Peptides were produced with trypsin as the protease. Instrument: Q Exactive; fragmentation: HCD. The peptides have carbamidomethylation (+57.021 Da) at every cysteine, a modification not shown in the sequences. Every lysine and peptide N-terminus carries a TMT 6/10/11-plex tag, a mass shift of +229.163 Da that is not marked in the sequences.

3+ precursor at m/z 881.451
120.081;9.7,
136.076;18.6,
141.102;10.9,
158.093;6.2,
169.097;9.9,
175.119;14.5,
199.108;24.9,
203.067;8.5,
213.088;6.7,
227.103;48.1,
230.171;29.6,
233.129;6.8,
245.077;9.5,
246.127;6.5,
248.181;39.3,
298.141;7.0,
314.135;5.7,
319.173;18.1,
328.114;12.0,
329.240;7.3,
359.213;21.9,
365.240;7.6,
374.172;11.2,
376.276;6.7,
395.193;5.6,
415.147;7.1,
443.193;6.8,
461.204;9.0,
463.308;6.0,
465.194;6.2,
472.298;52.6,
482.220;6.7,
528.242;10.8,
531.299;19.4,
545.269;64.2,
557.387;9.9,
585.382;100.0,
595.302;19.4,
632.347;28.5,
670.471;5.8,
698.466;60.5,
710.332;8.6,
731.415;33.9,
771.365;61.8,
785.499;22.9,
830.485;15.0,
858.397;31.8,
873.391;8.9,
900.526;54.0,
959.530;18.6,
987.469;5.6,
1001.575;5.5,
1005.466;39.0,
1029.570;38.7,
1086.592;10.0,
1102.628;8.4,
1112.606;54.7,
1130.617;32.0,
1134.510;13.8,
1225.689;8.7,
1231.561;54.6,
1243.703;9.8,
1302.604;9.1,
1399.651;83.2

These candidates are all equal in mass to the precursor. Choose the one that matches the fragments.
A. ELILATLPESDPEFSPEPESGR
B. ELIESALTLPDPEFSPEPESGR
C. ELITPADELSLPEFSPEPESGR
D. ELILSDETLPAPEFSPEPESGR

Result: D, ELILSDETLPAPEFSPEPESGR. Looking at matched b and y ions, we get 12 for A, 11 for B, 11 for C and 19 for D.

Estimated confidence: confident, 99%
Peak assignments:
ion	m/z
imm(F)	120.081
internal PA-CO	141.102
y1-NH3	158.093
internal PA	169.097
y1	175.119
internal PE-CO	199.108
internal SD	203.067
internal PE	227.103
cleaved tag	230.171
internal DE	245.077
internal APE	298.141
internal SPE	314.135
y3	319.173
b1	359.213
internal PEF	374.172
internal PAPE	395.193
internal PEFS	461.204
b2	472.298
y5-NH3	528.242
y5	545.269
a3	557.387
b3	585.382
a4	670.471
b4	698.466
y7	771.365
b5	785.499
y8	858.397
b6	900.526
a7	1001.575
y9	1005.466
b7	1029.570
a8	1102.628
b8-H2O	1112.606
b8	1130.617
y10	1134.510
b9-H2O	1225.689
y11	1231.561
b9	1243.703
y12	1302.604
y13	1399.651